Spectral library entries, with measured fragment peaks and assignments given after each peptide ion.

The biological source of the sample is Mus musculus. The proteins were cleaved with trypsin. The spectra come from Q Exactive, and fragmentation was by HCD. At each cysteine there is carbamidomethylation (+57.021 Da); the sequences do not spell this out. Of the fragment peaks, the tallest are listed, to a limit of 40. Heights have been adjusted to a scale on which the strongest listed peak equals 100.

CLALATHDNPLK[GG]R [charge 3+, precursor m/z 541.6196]
120.081	52	?
129.102	20	?
133.043	24	a1
136.075	13	?
155.117	12	?
175.118	22	y1
176.106	13	?
183.113	13	?
183.149	12	?
185.128	12	int LA
200.139	45	?
221.128	23	?
229.100	18	?
246.127	100	a2
249.122	15	?
251.103	15	?
274.121	22	b2
345.158	19	b3
427.763	44	?
460.286	15	?
497.265	27	y7++
532.813	22	?
547.789	16	y8++
573.370	20	?
583.304	25	y9++
627.394	22	y4
639.848	22	y10++
644.378	12	?
666.857	12	y11-NH3++
675.367	85	y11++
680.877	11	?
681.372	18	?
702.418	16	?
712.434	45	?
731.907	11	y12++
741.435	20	y5
833.452	27	?
854.521	54	?
856.460	24	y6
993.514	13	y7
Reliability: secure

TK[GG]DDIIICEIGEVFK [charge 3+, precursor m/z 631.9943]
133.043	14	C(cam) immonium
183.148	29	?
286.141	9	int GEV
290.080	14	int CE
294.182	25	y2
330.175	9	?
527.292	13	?
574.244	11	b4
575.821	100	?
579.312	47	y5
669.318	12	b5-H2O
687.330	90	b5
692.396	42	y6
731.782	12	?
745.888	9	?
800.414	85	b6
821.445	50	y7
981.467	90	y8
1053.580	75	?
1094.555	28	y9
Reliability: secure

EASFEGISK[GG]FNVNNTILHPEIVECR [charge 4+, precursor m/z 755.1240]
207.113	29	int SF-CO
235.107	13	int SF
270.108	15	b3-H2O
277.118	13	int FE
295.138	10	?
330.176	10	int SK[GG]
334.139	10	int FEG
335.148	22	y2
371.170	12	?
389.180	19	?
399.165	9	?
417.178	17	b4-H2O
421.170	9	int SFEG
451.722	11	y7++
477.244	11	int SK[GG]F
520.252	14	y8++
546.218	11	b5-H2O
591.290	9	int SK[GG]FN
603.241	15	b6-H2O
633.331	10	y10++
676.346	12	y5
683.860	16	y11++
716.324	10	b7-H2O
733.041	19	y17+++
740.877	20	y12++
762.056	26	y18+++
797.905	62	y13++
818.759	18	y20+++
847.439	19	y14++
855.766	11	?
861.770	9	y21+++
895.949	9	y15-NH3++
902.440	100	y7
904.457	56	y15++
969.477	10	y16-NH3++
977.989	48	y16++
1039.499	41	y8
1099.560	10	?
1142.574	12	y18++
1152.584	23	y9
Reliability: secure

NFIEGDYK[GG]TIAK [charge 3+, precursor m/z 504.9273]
110.072	9	?
115.050	20	?
120.081	82	F immonium
129.102	40	y1-H2O
130.065	19	?
130.086	26	y1-NH3
136.076	36	Y immonium
141.102	11	?
147.113	48	y1
175.086	16	?
199.180	11	?
200.139	14	y2-H2O
215.139	30	int TI
217.097	20	?
218.150	53	y2
233.165	25	?
234.123	100	a2
243.132	18	int IE
262.117	21	b2
271.143	17	?
313.154	22	?
331.232	11	y3
341.151	14	?
341.218	25	?
375.201	12	b3
390.734	16	?
419.244	12	y6++
432.281	40	y4
452.253	9	?
532.272	11	?
560.785	25	y9-H2O++
639.385	18	?
674.422	16	y5
737.396	10	?
738.401	12	?
821.451	9	?
837.480	9	y6
952.501	9	y7
1009.529	31	y8
1138.588	13	y9
Reliability: secure

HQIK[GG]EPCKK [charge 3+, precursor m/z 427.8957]
98.985	25	?
102.055	15	E immonium
110.071	100	H immonium
115.050	37	?
129.102	69	y1-H2O
130.086	8	y1-NH3
133.043	15	C(cam) immonium
141.102	16	?
147.113	27	y1
155.093	9	?
203.127	19	?
208.953	16	?
249.097	10	b2-NH3
258.090	15	?
266.125	34	b2
266.649	26	y4++
275.208	15	y2
282.665	7	?
318.675	9	?
347.187	23	?
361.199	8	b3-H2O
379.208	19	b3
386.184	7	int PCK
389.882	27	?
390.203	20	?
396.233	27	?
397.212	7	?
402.886	16	?
408.888	87	?
416.219	7	?
422.226	7	?
435.240	9	y3
508.782	8	y7++
512.294	62	?
532.292	71	y4
577.290	8	?
584.314	7	?
643.323	16	y5-H2O
661.335	7	y5
730.704	8	?
Reliability: secure